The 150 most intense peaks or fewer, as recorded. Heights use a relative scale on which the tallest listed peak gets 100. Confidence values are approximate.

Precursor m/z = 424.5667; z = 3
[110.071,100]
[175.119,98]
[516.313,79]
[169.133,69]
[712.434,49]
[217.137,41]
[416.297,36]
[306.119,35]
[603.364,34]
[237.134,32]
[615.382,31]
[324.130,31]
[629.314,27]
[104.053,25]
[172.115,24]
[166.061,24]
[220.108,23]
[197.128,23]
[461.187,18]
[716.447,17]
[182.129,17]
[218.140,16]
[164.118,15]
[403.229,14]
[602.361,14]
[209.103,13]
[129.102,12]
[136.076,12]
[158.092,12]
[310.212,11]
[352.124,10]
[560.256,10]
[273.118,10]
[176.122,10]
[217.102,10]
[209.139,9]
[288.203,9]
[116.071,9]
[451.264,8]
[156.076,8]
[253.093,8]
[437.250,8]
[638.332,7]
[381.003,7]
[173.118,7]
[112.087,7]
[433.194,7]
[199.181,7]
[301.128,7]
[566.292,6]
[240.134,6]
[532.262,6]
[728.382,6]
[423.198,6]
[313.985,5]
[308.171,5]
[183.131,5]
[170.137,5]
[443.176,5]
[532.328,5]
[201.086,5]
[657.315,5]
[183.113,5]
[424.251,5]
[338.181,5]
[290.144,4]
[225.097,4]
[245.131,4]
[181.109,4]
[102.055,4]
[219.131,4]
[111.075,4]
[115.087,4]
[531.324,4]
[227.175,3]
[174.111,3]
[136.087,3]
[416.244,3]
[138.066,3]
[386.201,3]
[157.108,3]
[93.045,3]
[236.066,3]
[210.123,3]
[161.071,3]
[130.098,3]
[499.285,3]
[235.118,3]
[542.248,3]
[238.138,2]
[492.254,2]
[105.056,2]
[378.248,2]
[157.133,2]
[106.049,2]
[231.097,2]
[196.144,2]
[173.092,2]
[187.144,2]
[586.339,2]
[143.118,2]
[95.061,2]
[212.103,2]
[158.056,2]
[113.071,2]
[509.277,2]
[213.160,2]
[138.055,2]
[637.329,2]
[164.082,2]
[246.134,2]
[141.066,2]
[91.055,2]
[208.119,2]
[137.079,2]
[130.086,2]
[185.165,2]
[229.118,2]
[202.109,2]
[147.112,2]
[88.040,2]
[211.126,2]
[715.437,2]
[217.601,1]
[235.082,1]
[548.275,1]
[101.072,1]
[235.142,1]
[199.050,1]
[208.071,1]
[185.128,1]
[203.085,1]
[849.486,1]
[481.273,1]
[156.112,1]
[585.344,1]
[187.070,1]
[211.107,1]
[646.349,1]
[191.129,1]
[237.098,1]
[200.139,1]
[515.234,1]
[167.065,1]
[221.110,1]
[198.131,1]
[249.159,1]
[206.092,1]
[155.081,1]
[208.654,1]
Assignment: VHADHPVLIDR
Match confidence: near certain
Formula: C56H90N18O16
Calculated monoisotopic mass: 1270.6782 Da
Organism: Priestia megaterium
Measured neutral mass: 1270.678 Da
Order not fixed by the main ion series: V1-H2
Fragment matches: y1+ 175.119, y2+ 290.144, y3+ 403.229, y4+ 516.313, y5+ 615.382, y6+ 712.434, y7+ 849.486, b2+ 237.134, b3+ 308.171, b4++ 212.103, b5+ 560.256, b6+ 657.315, y1-H2O+ 157.108, y1-NH3+ 158.092, y2-NH3+ 273.118, y3-NH3+ 386.201, y4-NH3+ 499.285, y7-H2O++ 416.244, y9-H2O++ 509.277, b5-H2O+ 542.248, a2+ 209.139, a5+ 532.262, a6+ 629.314, int. PVL 310.212, int. HAD 324.130, int. HADH 461.187, immonium D 88.040, immonium H 110.071, immonium R-NH3 112.087, immonium H isotope 111.075, y1+ isotope 176.122, b2+ isotope 238.138

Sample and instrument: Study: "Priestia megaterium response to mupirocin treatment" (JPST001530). The material is from Priestia megaterium NBRC 15308 = ATCC 14581. The sample: strain: NBRC 15308 (ATCC 14581). Proteins were digested with trypsin. The peptides were measured on Q Exactive.